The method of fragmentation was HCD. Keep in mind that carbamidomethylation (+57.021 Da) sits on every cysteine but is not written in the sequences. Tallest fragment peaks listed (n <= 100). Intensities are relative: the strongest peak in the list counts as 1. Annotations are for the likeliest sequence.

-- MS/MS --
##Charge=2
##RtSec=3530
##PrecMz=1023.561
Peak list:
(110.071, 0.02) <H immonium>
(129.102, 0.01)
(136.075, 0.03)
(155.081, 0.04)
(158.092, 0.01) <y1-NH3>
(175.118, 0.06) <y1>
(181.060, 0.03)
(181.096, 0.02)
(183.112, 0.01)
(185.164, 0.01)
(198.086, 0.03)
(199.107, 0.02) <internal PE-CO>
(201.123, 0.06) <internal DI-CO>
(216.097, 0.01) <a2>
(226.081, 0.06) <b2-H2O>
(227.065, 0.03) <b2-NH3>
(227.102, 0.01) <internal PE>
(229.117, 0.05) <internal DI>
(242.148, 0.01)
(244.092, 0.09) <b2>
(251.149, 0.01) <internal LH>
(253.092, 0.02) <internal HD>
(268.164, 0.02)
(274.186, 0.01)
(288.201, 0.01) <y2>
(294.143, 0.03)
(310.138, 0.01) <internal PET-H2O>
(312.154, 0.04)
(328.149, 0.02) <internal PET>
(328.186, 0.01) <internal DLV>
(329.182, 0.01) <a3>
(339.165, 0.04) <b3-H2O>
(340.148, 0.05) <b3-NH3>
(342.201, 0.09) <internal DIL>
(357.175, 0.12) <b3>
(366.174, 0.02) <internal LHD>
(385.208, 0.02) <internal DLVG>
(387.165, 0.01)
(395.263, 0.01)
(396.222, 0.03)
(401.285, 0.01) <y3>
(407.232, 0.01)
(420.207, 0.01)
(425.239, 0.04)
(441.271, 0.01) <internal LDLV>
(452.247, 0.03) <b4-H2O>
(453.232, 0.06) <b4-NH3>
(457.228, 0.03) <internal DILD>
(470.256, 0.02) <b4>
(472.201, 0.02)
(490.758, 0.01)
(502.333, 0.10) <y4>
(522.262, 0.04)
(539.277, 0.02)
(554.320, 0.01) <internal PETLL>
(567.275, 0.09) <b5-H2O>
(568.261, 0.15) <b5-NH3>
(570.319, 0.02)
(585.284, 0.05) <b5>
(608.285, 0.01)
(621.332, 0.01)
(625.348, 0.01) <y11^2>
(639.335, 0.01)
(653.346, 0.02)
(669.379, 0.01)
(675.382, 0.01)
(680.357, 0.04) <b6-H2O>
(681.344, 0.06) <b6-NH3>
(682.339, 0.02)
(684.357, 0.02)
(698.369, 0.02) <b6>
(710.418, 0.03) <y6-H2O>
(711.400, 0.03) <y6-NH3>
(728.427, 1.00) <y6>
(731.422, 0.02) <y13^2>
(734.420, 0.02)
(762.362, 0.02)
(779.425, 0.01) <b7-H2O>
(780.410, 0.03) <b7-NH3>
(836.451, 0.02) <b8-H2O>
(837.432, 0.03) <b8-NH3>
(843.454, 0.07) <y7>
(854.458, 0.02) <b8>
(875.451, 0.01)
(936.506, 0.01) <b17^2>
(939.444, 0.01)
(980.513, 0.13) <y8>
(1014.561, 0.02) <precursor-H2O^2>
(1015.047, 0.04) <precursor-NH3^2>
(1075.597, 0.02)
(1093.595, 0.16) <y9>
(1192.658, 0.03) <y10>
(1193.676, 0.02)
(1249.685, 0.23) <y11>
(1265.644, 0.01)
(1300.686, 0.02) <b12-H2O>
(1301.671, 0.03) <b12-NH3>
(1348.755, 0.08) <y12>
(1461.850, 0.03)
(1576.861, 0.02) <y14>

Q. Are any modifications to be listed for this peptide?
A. No modification to report.

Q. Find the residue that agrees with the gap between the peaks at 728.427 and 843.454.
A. With a residue mass of 115.027, aspartate (D) matches the gap of 115.027.

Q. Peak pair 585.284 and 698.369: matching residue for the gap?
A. Delta = 113.085; match: leucine or isoleucine (L/I) (residue mass 113.084).

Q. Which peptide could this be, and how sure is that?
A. QDILDLVGVLHDPETLLR
How sure: 99%
Next best: none

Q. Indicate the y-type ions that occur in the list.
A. y1, y2, y3, y4, y6, y7, y8, y9, y10, y11, y12, y13 and y14.

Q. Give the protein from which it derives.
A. Porphobilinogen deaminase (HMBS, P08397), residues 229 to 246.